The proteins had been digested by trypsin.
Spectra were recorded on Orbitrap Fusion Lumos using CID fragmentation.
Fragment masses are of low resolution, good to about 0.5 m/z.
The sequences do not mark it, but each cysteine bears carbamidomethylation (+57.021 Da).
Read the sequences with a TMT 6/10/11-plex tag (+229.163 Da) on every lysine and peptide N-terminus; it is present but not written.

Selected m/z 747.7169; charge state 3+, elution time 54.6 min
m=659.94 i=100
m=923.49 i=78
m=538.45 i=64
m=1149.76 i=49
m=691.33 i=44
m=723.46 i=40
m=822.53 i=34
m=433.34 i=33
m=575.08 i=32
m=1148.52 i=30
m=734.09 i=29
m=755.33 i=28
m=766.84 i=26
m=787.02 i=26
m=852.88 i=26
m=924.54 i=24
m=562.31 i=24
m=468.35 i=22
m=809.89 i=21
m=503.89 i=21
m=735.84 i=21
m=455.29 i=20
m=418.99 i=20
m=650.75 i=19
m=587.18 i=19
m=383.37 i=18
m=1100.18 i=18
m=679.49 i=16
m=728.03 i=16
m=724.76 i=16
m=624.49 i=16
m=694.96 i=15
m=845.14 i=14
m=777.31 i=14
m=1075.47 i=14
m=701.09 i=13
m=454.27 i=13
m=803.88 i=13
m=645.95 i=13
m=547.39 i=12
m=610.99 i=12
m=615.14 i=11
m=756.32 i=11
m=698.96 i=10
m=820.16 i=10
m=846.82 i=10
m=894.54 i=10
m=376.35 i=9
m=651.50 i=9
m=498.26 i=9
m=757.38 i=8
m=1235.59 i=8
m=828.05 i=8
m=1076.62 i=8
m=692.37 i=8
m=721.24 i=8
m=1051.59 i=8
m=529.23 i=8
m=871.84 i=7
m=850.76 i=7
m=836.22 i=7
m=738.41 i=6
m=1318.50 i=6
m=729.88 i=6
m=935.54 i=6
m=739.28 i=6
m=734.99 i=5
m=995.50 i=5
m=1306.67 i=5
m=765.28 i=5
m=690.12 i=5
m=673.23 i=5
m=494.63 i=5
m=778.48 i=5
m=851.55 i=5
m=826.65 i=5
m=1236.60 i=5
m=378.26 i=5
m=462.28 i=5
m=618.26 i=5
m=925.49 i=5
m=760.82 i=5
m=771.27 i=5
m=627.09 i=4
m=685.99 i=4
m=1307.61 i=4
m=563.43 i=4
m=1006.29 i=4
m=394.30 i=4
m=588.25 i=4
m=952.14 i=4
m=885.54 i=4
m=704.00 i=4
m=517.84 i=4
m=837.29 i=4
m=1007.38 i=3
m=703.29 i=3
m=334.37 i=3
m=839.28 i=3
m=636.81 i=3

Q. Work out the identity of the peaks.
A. y(5) 587.18, y(7) 755.33, y(9) 923.49, y(11) 1051.59, y(12) 1148.52, y(12)^2+ 575.08, y(13) 1235.59, y(13)^2+ 618.26, y(14) 1306.67, y(15)^2+ 703.29, y(18)^2+ 845.14, b(4) 765.28, b(4)^2+ 383.37, b(5) 836.22, b(6) 935.54, b(6)^2+ 468.35, b(7) 1006.29, b(7)^2+ 503.89, b(10)^2+ 624.49, b(11) 1318.50, b(11)^2+ 659.94, b(4)-H3PO4^2+ 334.37, b(8)-H3PO4 995.50, b(8)-H2O 1075.47, b(11)-H3PO4^2+ 610.99, b(11)-H2O^2+ 650.75, b(8)-H3PO4^2+ or y(10)^2+ 498.26, b(13)-H3PO4^2+ or y(15)-NH3^2+ 694.96, y(5) 13C 588.25, y(7) 13C 756.32, y(9) 13C 924.54, b(8)-H2O 13C 1076.62, y(13) 13C 1236.60, y(14) 13C 1307.61

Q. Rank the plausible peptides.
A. RS[+79.9663]PDAVASPGAPAPAPAPFR
P(correct): 99%
Competing matches: n/a

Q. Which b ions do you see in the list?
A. b4, b5, b6, b7, b10 and b11.